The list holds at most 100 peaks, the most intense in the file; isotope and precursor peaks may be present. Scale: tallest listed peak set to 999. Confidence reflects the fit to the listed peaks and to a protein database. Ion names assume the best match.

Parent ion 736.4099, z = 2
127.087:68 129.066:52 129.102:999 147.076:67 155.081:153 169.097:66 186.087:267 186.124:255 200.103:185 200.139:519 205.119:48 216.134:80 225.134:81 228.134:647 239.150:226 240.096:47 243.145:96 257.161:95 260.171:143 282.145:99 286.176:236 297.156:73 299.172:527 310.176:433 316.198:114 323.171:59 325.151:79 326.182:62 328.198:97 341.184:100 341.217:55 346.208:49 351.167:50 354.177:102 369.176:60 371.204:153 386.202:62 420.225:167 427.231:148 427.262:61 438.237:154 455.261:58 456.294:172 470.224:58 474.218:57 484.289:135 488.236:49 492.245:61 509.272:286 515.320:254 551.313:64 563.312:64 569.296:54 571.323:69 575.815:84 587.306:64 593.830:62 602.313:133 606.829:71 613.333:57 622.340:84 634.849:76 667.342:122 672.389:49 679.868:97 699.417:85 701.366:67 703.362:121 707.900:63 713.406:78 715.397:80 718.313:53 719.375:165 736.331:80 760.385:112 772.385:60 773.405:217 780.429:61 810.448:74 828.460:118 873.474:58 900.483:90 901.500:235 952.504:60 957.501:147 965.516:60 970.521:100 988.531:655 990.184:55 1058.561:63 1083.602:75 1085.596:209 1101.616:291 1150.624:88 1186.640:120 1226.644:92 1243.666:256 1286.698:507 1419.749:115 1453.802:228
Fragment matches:
- 286.176: y3
- 515.320: y5
- 773.405: y7
- 901.500: y8
- 988.531: y9
- 1101.616: y10
- 551.313: y10++
- 1286.698: y12
- 707.900: y13++
- 186.124: b2
- 243.145: b3
- 371.204: b4
- 484.289: b5
- 571.323: b6
- 699.417: b7
- 828.460: b8
- 957.501: b9
- 1085.596: b10
- 1186.640: b11
- 593.830: b11++
- 1243.666: b12
- 622.340: b12++
- 970.521: y9-H2O
- 1083.602: y10-H2O
- 606.829: y11-NH3++
- 634.849: y12-H2O++
- 169.097: b2-NH3
- 225.134: b3-H2O
- 354.177: b4-NH3
- 810.448: b8-H2O
- 1226.644: b12-NH3
- 613.333: b12-H2O++
- 456.294: a5
- 299.172: internal GQL
- 386.202: internal GQLS
- 474.218: internal SKEE
- 488.236: internal EEKT
Likeliest peptide: GKGQLSKEEKTGPL
Estimated confidence: 99%
Competing matches: -
PTMs: none | Chemical formula: C63H110N18O22 | Monoisotopic mass: 1470.8042 Da | Precursor mass error: +0.7 ppm | Bond coverage: 12 of 13 | Protein match: NUC153 domain-containing protein (CELE_F58B3.4, Q20969) | Protein positions: 248-261 | Precursor neutral mass: 1470.805 Da | Stretches of unproven order: P13-L14

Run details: Taxonomy: Caenorhabditis elegans. The sample: strain: syp-4::ha(ie29); gfp::cosa-1(meIs8); genotype: HA-tagged SYP-4, GFP-tagged COSA-1; material: meiotic nuclei from germline; time: young adult (48 hours after L1); medium: peptone-enriched nematode growth medium with E. coli OP50; treatment: bait: anti-HA antibody (SYP-4::HA); extract: anti-HA immunoprecipitation, in-gel digestion. The digesting enzyme was chymotrypsin.